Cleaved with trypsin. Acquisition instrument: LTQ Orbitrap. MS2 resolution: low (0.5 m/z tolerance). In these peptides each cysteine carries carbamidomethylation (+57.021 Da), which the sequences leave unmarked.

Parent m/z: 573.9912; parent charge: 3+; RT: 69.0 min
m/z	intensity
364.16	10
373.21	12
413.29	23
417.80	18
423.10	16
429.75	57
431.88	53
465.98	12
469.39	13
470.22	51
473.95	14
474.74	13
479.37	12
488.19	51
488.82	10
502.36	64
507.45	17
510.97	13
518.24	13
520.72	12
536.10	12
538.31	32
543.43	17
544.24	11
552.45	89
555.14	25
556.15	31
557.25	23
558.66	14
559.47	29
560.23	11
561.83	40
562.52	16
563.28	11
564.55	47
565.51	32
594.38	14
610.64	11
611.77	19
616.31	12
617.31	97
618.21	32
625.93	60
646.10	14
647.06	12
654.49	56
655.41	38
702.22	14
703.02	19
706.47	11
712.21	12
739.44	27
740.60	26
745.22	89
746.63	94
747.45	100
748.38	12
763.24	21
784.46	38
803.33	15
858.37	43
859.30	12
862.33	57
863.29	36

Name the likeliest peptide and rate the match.
LLHDQVGVIQFGPYK(+6)
Conf.: very high

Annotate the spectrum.
b3+ 364.16
y3+ 413.29
y7++ 429.75
b8++ 431.88
y4+ 470.22
b9++ 488.19
b10++ 552.45
y5+ 617.31
y5+ isotope 618.21
b11++ 625.93
b12++ 654.49
b13++ 703.02
y6+ 745.22
y13++ 747.45
b7+ 763.24
b14++ 784.46
y7+ 858.37
y7+ isotope 859.30
b8+ 862.33
b8+ isotope 863.29

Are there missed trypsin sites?
Count: 0.

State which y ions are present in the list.
y3, y4, y5, y6, y7 and y13.